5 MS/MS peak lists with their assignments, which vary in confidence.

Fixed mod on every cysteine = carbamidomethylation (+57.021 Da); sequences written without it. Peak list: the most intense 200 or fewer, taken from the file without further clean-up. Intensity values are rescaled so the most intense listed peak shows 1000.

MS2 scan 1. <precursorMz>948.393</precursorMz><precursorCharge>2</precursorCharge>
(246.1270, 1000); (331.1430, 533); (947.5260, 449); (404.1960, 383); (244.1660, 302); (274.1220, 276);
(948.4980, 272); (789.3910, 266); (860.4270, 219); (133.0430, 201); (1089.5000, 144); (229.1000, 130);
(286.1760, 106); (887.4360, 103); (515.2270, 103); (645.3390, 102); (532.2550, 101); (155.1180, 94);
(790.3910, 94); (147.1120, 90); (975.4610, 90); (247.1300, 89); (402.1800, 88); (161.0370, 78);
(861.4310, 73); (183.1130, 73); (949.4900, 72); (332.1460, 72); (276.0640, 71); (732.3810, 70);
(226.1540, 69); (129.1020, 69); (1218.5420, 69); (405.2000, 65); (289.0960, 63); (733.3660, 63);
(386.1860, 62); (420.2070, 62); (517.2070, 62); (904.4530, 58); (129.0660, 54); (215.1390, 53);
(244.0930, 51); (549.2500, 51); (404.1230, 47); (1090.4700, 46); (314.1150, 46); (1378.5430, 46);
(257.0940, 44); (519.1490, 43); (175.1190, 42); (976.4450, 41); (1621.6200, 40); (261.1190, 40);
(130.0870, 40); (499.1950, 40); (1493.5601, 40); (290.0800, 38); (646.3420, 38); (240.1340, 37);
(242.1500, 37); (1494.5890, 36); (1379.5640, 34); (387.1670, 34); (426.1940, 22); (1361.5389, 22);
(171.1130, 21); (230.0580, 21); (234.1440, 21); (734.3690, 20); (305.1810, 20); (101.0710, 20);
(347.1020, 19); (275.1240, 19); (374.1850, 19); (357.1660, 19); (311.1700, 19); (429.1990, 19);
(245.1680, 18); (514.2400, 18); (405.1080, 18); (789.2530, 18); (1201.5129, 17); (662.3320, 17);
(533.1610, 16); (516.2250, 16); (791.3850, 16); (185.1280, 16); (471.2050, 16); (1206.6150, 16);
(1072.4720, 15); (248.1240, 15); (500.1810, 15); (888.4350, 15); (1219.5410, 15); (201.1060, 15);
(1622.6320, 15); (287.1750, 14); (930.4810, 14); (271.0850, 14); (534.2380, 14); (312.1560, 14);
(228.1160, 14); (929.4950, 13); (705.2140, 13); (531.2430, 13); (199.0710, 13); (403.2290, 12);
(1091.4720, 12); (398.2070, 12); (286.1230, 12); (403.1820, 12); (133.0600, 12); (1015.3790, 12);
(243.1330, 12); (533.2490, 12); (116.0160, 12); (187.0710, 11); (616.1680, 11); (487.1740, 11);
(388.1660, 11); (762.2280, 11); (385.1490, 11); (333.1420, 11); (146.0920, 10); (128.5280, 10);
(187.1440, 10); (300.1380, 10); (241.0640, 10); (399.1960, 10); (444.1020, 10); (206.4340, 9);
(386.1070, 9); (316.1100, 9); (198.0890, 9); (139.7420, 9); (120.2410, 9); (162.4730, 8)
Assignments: [(101.0710, "Imm-Q"), (129.0660, "internal-GA"), (129.1020, "y1-H2O"), (130.0870, "y1-NH3"), (133.0430, "a1"), (147.1120, "y1"), (171.1130, "internal-LG"), (187.0710, "internal-AD"), (226.1540, "y2-H2O"), (242.1500, "internal-LQ"), (244.0930, "internal-EN"), (244.1660, "y2"), (245.1680, "y2 M+1"), (246.1270, "a2"), (247.1300, "a2 M+1"), (274.1220, "b2"), (275.1240, "b2 M+1"), (276.0640, "internal-DC"), (289.0960, "internal-QC"), (290.0800, "internal-CE"), (331.1430, "b3"), (332.1460, "b3 M+1"), (347.1020, "internal-ADC"), (374.1850, "a4"), (386.1860, "y3-H2O"), (387.1670, "y3-NH3"), (402.1800, "b4"), (403.1820, "b4 M+1"), (404.1230, "internal-CEN"), (404.1960, "y3"), (405.1080, "internal-DCE"), (405.2000, "y3 M+1"), (499.1950, "b5-H2O"), (515.2270, "y4-NH3"), (517.2070, "b5"), (519.1490, "internal-DCEN"), (532.2550, "y4"), (645.3390, "y5"), (646.3420, "y5 M+1"), (789.3910, "y7"), (790.3910, "y7 M+1"), (860.4270, "y8"), (861.4310, "y8 M+1"), (975.4610, "y9"), (1072.4720, "y10-NH3"), (1089.5000, "y10"), (1201.5129, "y11-NH3"), (1218.5420, "y11"), (1219.5410, "y11 M+1"), (1361.5389, "y12-NH3")]
Candidate peptides:
#1 CLGADCENDAGSLQCPK selected as M+1 (prob. 98%)

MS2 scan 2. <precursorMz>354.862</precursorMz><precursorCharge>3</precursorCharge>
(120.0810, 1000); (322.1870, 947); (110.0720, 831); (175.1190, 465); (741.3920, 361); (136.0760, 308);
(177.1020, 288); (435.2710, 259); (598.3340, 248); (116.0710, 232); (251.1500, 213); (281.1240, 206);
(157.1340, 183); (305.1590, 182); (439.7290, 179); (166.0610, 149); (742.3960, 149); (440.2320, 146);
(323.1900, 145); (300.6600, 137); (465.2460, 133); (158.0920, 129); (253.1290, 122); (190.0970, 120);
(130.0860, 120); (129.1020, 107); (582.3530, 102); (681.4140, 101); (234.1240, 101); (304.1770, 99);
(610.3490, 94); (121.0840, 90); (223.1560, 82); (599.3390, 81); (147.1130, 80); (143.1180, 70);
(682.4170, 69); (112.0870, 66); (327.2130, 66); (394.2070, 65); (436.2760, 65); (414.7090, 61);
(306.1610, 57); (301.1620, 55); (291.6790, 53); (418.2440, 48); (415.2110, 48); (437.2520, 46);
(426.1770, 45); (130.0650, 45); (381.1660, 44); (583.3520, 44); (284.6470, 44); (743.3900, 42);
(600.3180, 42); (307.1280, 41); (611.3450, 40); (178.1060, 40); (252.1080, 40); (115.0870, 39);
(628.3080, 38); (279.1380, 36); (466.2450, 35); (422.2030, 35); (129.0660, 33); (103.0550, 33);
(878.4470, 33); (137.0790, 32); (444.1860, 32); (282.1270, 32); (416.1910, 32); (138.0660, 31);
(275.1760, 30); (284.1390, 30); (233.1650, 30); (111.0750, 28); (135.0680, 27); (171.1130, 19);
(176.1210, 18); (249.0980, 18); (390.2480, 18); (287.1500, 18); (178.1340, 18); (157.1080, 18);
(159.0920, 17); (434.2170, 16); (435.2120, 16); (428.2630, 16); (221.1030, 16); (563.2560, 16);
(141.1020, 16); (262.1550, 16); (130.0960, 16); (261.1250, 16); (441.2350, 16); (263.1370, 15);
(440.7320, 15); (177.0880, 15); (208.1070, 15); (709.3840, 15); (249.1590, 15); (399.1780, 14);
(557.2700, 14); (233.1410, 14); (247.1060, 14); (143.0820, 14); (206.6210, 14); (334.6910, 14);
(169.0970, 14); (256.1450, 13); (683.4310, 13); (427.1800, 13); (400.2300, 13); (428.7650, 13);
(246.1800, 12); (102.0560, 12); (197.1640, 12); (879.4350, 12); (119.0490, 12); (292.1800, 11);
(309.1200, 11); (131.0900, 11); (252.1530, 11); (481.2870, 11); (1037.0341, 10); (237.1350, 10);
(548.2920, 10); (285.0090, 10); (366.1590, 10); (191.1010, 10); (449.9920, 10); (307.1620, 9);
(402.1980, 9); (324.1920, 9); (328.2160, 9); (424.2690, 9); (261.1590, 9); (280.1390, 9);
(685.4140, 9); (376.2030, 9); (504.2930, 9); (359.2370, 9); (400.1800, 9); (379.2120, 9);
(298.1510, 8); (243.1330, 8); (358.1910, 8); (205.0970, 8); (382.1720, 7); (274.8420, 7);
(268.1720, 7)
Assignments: [(110.0720, "Imm-H"), (111.0750, "Imm-H M+1"), (112.0870, "Imm-R-NH3"), (120.0810, "Imm-F"), (121.0840, "Imm-F M+1"), (136.0760, "Imm-Y"), (137.0790, "Imm-Y M+1"), (157.1080, "y1-H2O"), (157.1340, "a2"), (158.0920, "y1-NH3"), (175.1190, "y1"), (176.1210, "y1 M+1"), (223.1560, "internal-IH-CO"), (233.1650, "internal-LF-CO"), (251.1500, "internal-IH"), (252.1530, "internal-IH M+1"), (253.1290, "internal-HE(me)-CO"), (261.1590, "internal-LF"), (281.1240, "internal-HE(me)"), (282.1270, "internal-HE(me) M+1"), (304.1770, "b3-H2O"), (305.1590, "y2-NH3"), (306.1610, "y2-NH3 M+1"), (307.1280, "internal-E(me)Y"), (307.1620, "y2-NH3 M+2"), (322.1870, "b3"), (323.1900, "b3 M+1"), (324.1920, "b3 M+2"), (394.2070, "internal-IHE(me)"), (418.2440, "y3-NH3"), (426.1770, "internal-HE(me)Y-H2O"), (427.1800, "internal-HE(me)Y-H2O M+1"), (435.2710, "y3"), (436.2760, "y3 M+1"), (437.2520, "a4"), (439.7290, "y6(2+)"), (440.2320, "y6(2+) M+1"), (440.7320, "y6(2+) M+2"), (441.2350, "y6(2+) M+3"), (444.1860, "internal-HE(me)Y"), (465.2460, "b4"), (466.2450, "b4 M+1"), (557.2700, "internal-IHE(me)Y"), (598.3340, "y4"), (599.3390, "y4 M+1"), (628.3080, "b5"), (741.3920, "b6"), (742.3960, "b6 M+1"), (878.4470, "y6")]
Candidate peptides:
#1 AIHE(me)YLFR (prob. 90%)

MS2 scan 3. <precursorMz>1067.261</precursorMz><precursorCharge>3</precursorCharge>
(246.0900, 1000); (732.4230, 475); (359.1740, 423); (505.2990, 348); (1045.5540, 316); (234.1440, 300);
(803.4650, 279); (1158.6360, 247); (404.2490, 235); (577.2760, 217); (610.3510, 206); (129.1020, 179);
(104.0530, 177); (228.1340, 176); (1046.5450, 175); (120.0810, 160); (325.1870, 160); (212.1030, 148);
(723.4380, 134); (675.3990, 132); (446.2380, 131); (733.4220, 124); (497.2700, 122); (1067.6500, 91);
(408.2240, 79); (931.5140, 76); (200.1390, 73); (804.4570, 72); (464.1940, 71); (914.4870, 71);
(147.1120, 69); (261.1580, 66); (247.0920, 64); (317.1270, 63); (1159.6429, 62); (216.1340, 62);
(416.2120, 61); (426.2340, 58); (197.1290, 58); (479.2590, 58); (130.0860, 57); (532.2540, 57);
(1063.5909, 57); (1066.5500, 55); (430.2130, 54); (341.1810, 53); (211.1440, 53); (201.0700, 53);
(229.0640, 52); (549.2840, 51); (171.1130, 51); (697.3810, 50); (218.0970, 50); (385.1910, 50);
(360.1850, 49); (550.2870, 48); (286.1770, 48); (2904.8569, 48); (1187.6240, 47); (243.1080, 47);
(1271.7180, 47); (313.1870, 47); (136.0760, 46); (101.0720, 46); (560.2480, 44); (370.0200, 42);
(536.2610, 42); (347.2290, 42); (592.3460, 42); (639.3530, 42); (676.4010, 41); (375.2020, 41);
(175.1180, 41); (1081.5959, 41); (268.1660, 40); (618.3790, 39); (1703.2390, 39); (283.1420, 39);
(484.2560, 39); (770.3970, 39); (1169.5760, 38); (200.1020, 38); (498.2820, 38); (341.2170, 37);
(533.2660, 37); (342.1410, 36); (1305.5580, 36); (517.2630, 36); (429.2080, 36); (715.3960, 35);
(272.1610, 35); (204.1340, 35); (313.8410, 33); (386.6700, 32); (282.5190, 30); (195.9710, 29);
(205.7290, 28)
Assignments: [(101.0720, "Imm-Q"), (104.0530, "Imm-M"), (120.0810, "Imm-F"), (129.1020, "y1-H2O"), (130.0860, "y1-NH3"), (147.1120, "y1"), (171.1130, "internal-IG"), (200.1020, "internal-AQ"), (200.1390, "internal-NI-CO"), (212.1030, "internal-PN"), (216.1340, "y2-H2O"), (218.0970, "a2"), (228.1340, "internal-NI"), (229.0640, "b2-NH3"), (234.1440, "y2"), (243.1080, "internal-NQ"), (246.0900, "b2"), (247.0920, "b2 M+1"), (261.1580, "internal-IF"), (268.1660, "internal-LTA-H2O"), (272.1610, "internal-GLT"), (286.1770, "internal-LTA"), (313.1870, "internal-AQL"), (325.1870, "internal-PNL"), (341.2170, "internal-LLN"), (342.1410, "b3-NH3"), (347.2290, "y3"), (359.1740, "b3"), (375.2020, "internal-NIF"), (404.2490, "y4"), (426.2340, "internal-PNLT"), (446.2380, "internal-NIFA"), (497.2700, "internal-PNLTA"), (505.2990, "y5"), (549.2840, "a5"), (550.2870, "a5 M+1"), (560.2480, "b5-NH3"), (577.2760, "b5"), (610.3510, "internal-PNLTAL"), (618.3790, "y6"), (675.3990, "y7"), (676.4010, "y7 M+1"), (715.3960, "y8-NH3"), (732.4230, "y8"), (733.4220, "y8 M+1"), (803.4650, "y9"), (914.4870, "y10-NH3"), (931.5140, "y10"), (1045.5540, "y11"), (1063.5909, "y22(2+)"), (1158.6360, "y12"), (1159.6429, "y12 M+1"), (1271.7180, "y13")]
Candidate peptides:
#1 MNIFAPNLTALIGSLTAAQLLNQAGGLTGLSK selected as M+1 (prob. 65%)
#2 MNIFAPN(deam)LTALIGSLTAAQLLNQAGGLTGLSK (prob. 35%)
Deamidation and a 13C precursor both add about 1 Da.

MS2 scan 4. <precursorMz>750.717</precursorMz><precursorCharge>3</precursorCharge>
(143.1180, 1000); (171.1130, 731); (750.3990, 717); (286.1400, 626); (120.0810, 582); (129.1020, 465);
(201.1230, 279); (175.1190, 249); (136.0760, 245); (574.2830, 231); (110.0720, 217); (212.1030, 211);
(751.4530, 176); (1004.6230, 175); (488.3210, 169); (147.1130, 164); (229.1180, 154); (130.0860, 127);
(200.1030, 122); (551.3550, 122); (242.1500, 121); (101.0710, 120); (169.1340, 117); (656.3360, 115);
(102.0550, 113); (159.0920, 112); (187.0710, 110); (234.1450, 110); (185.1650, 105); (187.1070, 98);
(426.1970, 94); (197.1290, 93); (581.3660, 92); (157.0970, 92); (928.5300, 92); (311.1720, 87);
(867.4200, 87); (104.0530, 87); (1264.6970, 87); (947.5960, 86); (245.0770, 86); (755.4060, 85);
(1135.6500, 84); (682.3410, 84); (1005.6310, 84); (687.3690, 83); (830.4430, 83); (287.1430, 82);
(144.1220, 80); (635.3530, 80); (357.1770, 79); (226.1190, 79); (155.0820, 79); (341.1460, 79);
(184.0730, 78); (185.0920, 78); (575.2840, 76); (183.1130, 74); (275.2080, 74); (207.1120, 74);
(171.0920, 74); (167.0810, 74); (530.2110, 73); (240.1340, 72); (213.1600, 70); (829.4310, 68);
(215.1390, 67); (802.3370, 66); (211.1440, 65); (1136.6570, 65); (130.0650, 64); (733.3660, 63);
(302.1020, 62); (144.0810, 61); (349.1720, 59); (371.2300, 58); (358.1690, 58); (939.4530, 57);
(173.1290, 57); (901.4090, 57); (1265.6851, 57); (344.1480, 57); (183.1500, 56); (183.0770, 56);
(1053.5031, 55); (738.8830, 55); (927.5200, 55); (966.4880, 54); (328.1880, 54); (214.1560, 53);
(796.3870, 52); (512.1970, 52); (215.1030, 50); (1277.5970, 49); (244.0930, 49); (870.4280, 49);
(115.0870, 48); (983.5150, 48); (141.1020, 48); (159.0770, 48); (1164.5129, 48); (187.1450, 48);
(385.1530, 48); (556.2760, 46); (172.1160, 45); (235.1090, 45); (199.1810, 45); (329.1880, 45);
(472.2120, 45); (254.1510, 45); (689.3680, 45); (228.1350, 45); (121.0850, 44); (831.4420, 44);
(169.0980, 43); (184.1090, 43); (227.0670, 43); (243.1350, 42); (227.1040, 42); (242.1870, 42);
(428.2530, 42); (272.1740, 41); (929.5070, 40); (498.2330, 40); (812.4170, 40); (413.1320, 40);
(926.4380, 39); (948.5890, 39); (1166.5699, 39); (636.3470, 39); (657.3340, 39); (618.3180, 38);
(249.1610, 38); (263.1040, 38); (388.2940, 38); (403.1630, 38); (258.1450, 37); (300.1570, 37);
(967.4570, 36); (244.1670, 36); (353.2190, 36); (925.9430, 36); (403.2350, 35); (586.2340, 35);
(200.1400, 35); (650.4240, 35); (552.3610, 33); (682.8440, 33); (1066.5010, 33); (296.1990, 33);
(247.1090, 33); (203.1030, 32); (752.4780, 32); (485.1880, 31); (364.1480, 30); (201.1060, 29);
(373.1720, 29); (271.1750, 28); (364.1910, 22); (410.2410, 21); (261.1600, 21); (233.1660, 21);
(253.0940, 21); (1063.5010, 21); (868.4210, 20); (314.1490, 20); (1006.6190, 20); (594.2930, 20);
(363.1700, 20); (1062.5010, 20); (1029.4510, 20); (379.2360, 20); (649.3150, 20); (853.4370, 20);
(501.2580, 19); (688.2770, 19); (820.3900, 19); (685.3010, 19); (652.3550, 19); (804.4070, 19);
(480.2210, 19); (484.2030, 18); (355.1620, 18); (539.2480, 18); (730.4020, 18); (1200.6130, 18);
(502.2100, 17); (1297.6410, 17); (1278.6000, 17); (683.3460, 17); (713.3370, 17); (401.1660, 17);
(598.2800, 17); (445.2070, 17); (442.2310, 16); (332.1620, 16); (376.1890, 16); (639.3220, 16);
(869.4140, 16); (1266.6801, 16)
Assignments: [(102.0550, "Imm-E"), (104.0530, "Imm-M"), (129.1020, "y1-H2O"), (130.0860, "y1-NH3"), (136.0760, "Imm-Y"), (143.1180, "a2"), (144.1220, "a2 M+1"), (147.1130, "y1"), (171.1130, "b2"), (172.1160, "b2 M+1"), (214.1560, "a3"), (242.1500, "b3"), (254.1510, "internal-GPV"), (275.2080, "y2"), (286.1400, "internal-ADV"), (287.1430, "internal-ADV M+1"), (300.1570, "internal-LAD"), (344.1480, "internal-DVE"), (357.1770, "b4"), (388.2940, "y3"), (401.1660, "internal-DEGV"), (551.3550, "y4"), (552.3610, "y4 M+1"), (650.4240, "y5"), (947.5960, "y8"), (1004.6230, "y9"), (1005.6310, "y9 M+1"), (1135.6500, "y10"), (1136.6570, "y10 M+1"), (1264.6970, "y11")]
Candidate peptides:
#1 GLADVEDEGVEMGPVTVYLKK selected as M+1 (prob. 99%)

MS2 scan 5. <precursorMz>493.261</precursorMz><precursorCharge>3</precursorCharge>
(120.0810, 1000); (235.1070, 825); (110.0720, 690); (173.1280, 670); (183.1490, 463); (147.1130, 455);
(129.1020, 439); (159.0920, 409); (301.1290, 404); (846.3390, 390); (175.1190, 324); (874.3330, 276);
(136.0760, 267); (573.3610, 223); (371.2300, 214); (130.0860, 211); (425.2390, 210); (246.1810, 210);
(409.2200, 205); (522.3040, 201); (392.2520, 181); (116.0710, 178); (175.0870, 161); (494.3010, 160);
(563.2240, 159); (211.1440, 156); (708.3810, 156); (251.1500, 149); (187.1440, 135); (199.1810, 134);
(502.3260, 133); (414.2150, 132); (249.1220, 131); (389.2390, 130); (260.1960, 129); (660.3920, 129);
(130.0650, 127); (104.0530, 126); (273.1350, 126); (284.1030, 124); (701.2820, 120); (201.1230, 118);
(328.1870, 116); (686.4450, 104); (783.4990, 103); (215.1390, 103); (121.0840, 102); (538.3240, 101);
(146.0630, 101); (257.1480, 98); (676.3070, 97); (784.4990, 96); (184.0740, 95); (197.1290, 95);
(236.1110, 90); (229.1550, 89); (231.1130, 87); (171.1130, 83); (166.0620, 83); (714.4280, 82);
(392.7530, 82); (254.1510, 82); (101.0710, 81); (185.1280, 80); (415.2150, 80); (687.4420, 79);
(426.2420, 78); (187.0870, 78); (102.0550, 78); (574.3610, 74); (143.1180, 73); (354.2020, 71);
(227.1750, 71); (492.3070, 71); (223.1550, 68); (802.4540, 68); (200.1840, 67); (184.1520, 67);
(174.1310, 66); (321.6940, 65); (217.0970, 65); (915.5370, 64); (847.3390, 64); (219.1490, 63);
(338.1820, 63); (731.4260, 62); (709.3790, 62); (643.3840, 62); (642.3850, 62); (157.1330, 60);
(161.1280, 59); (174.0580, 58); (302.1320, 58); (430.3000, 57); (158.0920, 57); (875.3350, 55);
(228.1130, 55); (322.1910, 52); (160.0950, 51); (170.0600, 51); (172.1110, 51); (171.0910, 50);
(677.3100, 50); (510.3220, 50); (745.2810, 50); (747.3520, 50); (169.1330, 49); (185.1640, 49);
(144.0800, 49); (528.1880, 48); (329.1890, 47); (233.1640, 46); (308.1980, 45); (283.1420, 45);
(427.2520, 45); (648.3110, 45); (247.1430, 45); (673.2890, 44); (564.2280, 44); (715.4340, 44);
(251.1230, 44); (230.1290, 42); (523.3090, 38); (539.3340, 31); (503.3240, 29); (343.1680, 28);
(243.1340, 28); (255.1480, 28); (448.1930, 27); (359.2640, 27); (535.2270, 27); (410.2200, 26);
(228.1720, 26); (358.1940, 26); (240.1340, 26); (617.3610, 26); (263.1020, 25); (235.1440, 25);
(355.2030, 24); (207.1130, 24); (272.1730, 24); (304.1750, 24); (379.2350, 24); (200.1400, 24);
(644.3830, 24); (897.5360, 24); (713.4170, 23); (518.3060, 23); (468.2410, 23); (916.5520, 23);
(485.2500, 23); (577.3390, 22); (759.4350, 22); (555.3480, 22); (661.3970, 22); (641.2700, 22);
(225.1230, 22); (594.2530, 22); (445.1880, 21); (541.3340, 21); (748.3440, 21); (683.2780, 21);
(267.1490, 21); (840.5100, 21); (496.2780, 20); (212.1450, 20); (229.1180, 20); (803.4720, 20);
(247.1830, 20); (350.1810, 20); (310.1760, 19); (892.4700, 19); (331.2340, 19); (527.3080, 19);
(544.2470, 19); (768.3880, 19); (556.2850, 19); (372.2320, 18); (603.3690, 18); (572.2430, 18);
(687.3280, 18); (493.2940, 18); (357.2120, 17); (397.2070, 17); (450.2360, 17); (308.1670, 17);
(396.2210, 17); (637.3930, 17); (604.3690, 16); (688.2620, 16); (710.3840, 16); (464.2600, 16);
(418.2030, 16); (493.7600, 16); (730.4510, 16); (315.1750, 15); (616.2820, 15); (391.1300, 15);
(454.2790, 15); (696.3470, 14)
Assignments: [(110.0720, "Imm-H"), (120.0810, "Imm-F"), (121.0840, "Imm-F M+1"), (129.1020, "y1-H2O"), (130.0860, "y1-NH3"), (136.0760, "Imm-Y"), (147.1130, "y1"), (228.1720, "y2-H2O"), (229.1550, "y2-NH3"), (235.1070, "a2"), (236.1110, "a2 M+1"), (246.1810, "y2"), (247.1830, "y2 M+1"), (263.1020, "b2"), (321.6940, "y6-H2O(2+)"), (322.1910, "y6-NH3(2+)"), (357.2120, "y7-H2O(2+)"), (358.1940, "internal-TIE(me)"), (371.2300, "y3-H2O"), (372.2320, "y3-H2O M+1"), (389.2390, "y3"), (414.2150, "internal-YHL"), (415.2150, "internal-GTIE(me)"), (485.2500, "internal-YHLA"), (502.3260, "y4"), (535.2270, "a4"), (563.2240, "b4"), (564.2280, "b4 M+1"), (603.3690, "y5"), (642.3850, "y6-H2O"), (648.3110, "a5"), (660.3920, "y6"), (661.3970, "y6 M+1"), (676.3070, "b5"), (677.3100, "b5 M+1"), (713.4170, "y7-H2O"), (731.4260, "y7"), (747.3520, "b6"), (802.4540, "y8"), (897.5360, "y9-H2O"), (915.5370, "y9")]
Candidate peptides:
#1 DFYHLAAGTIE(me)VK (prob. 90%)

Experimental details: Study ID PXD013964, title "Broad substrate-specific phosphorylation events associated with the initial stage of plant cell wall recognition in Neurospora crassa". The sample analysed here came from Neurospora crassa. Proteins were digested with trypsin. Recorded on Q Exactive.